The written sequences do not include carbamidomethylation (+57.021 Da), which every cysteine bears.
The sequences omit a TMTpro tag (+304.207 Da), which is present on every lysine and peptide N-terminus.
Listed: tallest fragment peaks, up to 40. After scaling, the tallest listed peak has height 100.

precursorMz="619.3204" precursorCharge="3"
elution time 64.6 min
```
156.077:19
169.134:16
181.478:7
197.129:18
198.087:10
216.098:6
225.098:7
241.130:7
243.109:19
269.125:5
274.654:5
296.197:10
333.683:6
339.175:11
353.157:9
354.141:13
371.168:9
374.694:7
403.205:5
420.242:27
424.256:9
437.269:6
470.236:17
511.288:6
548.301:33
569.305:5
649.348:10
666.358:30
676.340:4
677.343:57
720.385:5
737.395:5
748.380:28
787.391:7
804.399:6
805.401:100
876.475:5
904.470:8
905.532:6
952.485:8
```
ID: DQEAGVGGTAPVVQSH (almost certain)
Chemical formula: C72[13C]7H127N21[15N]2O28
Theoretical neutral mass: 1854.9396 Da
Intensity explained: 88%
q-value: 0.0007
Observed mass: 1854.939 Da
Specificity: one end was not made by the enzyme
Order not shown by the fragments: G7-T9
Ions assigned:
  156.077 y1
  169.134 PV-CO internal
  197.129 PV internal
  198.087 QS-H2O internal
  216.098 QS internal
  225.098 y2-H2O
  243.109 y2
  296.197 PVV internal
  333.683 y6²⁺
  353.157 y3-H2O
  354.141 y3-NH3
  371.168 y3
  420.242 b1
  424.256 PVVQ internal
  470.236 y4
  511.288 PVVQS internal
  548.301 b2
  569.305 y5
  649.348 a3
  666.358 y6
  677.343 b3
  720.385 a4
  737.395 y7
  748.380 b4
  787.391 b5-H2O
  805.401 b5
  876.475 a6
  904.470 b6
  952.485 y10

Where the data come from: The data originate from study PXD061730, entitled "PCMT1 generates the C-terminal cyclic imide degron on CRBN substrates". Species listed for the study: Homo sapiens and Mus musculus. Recorded for this sample: run type: fraction series; material: hippocampus; tmt channels: wild type and Crbn knockout mice (4 each); fraction: 7. The sample was digested using trypsin. Instrument: Orbitrap Eclipse, HCD.